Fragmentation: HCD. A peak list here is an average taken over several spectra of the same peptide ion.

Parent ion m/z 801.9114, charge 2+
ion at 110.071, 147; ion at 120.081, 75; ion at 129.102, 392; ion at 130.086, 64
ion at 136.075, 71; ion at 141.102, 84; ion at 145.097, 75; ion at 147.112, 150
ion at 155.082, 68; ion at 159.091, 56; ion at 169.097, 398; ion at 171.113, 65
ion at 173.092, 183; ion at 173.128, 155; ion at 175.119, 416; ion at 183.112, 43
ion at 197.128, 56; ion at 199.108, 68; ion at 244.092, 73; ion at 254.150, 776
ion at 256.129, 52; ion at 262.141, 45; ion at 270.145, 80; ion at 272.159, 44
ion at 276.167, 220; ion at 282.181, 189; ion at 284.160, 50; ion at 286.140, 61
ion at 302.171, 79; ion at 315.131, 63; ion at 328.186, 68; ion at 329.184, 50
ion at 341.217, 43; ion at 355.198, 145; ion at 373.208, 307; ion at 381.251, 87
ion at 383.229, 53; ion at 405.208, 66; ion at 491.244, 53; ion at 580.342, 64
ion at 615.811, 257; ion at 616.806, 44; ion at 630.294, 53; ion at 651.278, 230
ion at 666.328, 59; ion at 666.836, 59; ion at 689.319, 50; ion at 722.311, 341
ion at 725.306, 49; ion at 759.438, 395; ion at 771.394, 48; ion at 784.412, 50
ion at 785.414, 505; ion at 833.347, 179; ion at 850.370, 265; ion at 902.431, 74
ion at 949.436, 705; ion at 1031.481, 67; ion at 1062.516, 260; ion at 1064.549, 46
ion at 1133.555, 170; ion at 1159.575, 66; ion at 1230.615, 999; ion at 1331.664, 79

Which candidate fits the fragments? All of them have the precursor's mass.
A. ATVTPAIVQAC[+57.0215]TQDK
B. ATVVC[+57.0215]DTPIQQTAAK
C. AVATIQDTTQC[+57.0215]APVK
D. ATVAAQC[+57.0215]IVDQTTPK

ATVTPAIVQAC[+57.0215]TQDK, choice A. Tally of matched b and y ions: 16 for A, 7 for B, 2 for C and 5 for D.

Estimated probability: 0.99
Fragment annotation: y1 147.112, y2 262.141, y4 491.244, y5 651.278, y6 722.311, y7 850.370, y8 949.436, y9 1062.516, y10 1133.555, y11 1230.615, y11(2+) 615.811, y12 1331.664, y12(2+) 666.328, b2 173.092, b3 272.159, b4 373.208, y1-18 129.102, y1-17 130.086, y7-17 833.347, b2-18 155.082, b3-18 254.150, b4-18 355.198, a2 145.097, PA-28 internal 141.102, PA internal 169.097, TP-28 internal 171.113, TP internal 199.108, QD internal 244.092, TPA internal 270.145, PAI internal 282.181, TVT-18 internal 284.160, TVT internal 302.171, IVQ internal 341.217, PAIV internal 381.251, TPAI internal 383.229, PAIVQA internal 580.342, y12(2+)+i 666.836